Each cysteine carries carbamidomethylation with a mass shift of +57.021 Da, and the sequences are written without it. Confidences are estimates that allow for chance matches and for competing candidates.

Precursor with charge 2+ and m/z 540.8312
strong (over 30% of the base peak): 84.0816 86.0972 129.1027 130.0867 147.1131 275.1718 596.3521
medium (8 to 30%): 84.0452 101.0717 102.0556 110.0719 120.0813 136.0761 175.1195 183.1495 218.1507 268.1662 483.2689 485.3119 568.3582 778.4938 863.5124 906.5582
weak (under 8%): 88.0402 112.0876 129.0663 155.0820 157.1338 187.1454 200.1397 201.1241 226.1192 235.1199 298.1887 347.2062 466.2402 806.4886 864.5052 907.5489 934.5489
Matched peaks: y1 147.1131; y2 218.1507; y3 275.1718; y5 485.3119; b2 298.1887; b4 483.2689; b5 596.3521; b6++ 347.2062; b7 806.4886; b8 863.5124; b9 934.5489; y1-H2O 129.1027; y1-NH3 130.0867; y2-H2O 200.1397; y2-NH3 201.1241; b4-NH3 466.2402; a5 568.3582; a7 778.4938; a9 906.5582; int. GA 129.0663; int. GLP 268.1662; imm(Q-NH3) 84.0452; imm(K-NH3) 84.0816; imm(L/I) 86.0972; imm(Q) 101.0717; imm(R-NH3) 112.0876
Putative peptide: [Formyl]-LRQGLPIGAK
Confidence in the match: 85%
PTMs: formylation on the N-terminus | Chemical formula: C48H85N15O13 | Calculated monoisotopic mass: 1079.6451 Da | Error: +2.5 ppm | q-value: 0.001 | Species: Nitrospira moscoviensis | Measured neutral mass: 1079.648 Da | Residues whose order the peaks leave open: L1-R2, Q3-G4

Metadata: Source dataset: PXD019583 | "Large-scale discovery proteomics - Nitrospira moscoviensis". The sample was prepared from Nitrospira moscoviensis. Conditions of this sample: strain: M-1; genome: NZ_CP011801.1; material: cells; medium: NOB mineral salts medium with nitrite; setting: membrane bioreactor, steady state; extract: membrane protein fraction (DDM solubilised). Digestion protease: trypsin. These spectra were measured on Q Exactive.